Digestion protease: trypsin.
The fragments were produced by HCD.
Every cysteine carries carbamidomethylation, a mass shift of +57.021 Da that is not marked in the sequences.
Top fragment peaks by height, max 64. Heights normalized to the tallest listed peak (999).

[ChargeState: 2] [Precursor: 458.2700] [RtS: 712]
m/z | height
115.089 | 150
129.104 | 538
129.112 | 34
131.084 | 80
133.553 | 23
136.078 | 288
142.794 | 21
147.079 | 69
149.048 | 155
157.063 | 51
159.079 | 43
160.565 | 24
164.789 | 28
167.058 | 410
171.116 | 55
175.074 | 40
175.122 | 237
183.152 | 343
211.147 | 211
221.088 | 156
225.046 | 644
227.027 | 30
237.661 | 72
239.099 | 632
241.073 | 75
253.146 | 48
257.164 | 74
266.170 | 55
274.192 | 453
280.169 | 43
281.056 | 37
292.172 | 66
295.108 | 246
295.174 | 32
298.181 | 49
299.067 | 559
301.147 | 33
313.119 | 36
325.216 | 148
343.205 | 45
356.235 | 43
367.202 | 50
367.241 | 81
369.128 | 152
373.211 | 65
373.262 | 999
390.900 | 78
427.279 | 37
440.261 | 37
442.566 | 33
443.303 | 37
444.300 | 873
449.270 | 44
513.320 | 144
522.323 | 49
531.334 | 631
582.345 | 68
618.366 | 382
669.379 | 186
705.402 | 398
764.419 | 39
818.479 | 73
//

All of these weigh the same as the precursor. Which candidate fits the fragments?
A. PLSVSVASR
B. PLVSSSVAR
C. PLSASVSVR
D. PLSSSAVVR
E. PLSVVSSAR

Answer: D, PLSSSAVVR.

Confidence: firm, 99%
Peak assignments: [(131.084, "internal-SA-CO"), (147.079, "internal-SS-CO"), (157.063, "internal-SS-H2O"), (159.079, "internal-SA"), (171.116, "internal-AV"), (175.074, "internal-SS"), (175.122, "y1"), (183.152, "a2"), (211.147, "b2"), (257.164, "y2-NH3"), (266.170, "y5²⁺"), (274.192, "y2"), (280.169, "b3-H2O"), (298.181, "b3"), (356.235, "y3-NH3"), (367.202, "b4-H2O"), (373.262, "y3"), (444.300, "y4"), (449.270, "precursor-H2O²⁺"), (513.320, "y5-H2O"), (531.334, "y5"), (618.366, "y6"), (705.402, "y7"), (818.479, "y8")]